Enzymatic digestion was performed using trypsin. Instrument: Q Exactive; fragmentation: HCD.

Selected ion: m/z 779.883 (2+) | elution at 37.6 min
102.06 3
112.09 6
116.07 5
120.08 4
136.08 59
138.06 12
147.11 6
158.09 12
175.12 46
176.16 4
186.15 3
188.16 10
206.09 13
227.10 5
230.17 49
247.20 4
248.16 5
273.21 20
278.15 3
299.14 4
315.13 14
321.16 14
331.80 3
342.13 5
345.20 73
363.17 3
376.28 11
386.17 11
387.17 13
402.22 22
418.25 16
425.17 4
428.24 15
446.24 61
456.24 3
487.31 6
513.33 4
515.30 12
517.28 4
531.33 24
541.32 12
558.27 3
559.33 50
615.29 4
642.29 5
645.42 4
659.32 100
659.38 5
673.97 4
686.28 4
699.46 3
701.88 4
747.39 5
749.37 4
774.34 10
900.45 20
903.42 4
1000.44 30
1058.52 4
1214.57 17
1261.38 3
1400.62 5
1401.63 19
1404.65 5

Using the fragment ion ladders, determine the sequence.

Precursor: m/z 779.883; charge: 2+; neutral mass: 1557.751 Da.

Reading from the C-terminal end, the y series starts at water plus a proton (19.018):
y1 175.12: +156.10 = R
y? 558.27: +383.15 = an open gap
y? 659.32: +101.05 = T
y? 774.34: +115.02 = D
y? 1000.44: +226.10 = a gap, perhaps E + P
y? 1214.57: +214.13 = a gap, perhaps L/I + T
From the last y ion up to MH+: 344.19 = D with the terminal +229.16

b ladder as read from the N-terminus, with a proton (1.007) as the base:
b1 345.20: +344.19 = D with the terminal +229.16
b2 446.24: +101.04 = T
b3 559.33: +113.09 = L/I
b? 900.45: +341.12 = an open gap
b? 1058.52: +158.07 = a gap, perhaps A + S, or G + T
Between the last b ion and the whole peptide (MH+ - H2O): 482.23 = an open gap

Between the cleavages of b 1058.52 and y 558.27, by the precursor mass: 57.02 = G
Between the cleavages of b 1058.52 and y 175.12, by the precursor mass: 326.13 = a mass that would fit Y + Y

Combined: (tmt)-DTL(226.10 Da)DTG(326.13 Da)R. These steps give only the mass of each gap. Mass does not tell L from I, so L stands for either.

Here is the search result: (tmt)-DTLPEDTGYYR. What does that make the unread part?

PE accounts for the 226.10 gap (calc. 226.095).
YY accounts for the 326.13 gap (calc. 326.127).
Total: 1557.751 Da calculated, 1557.751 Da from the precursor.

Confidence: 0.99
Fragment annotation: 102.06: imm E, 112.09: imm R-NH3, 136.08: imm Y, 158.09: y1-NH3, 175.12: y1, 227.10: int(PE), 230.17: tag ion, 321.16: y2-NH3, 342.13: int(PED), 345.20: b1, 418.25: a2, 428.24: b2-H2O, 446.24: b2, 531.33: a3, 541.32: b3-H2O, 558.27: y4, 559.33: b3, 642.29: y5-NH3, 659.32: y5, 774.34: y6, 900.45: b6, 1000.44: y8, 1058.52: b8, 1214.57: y10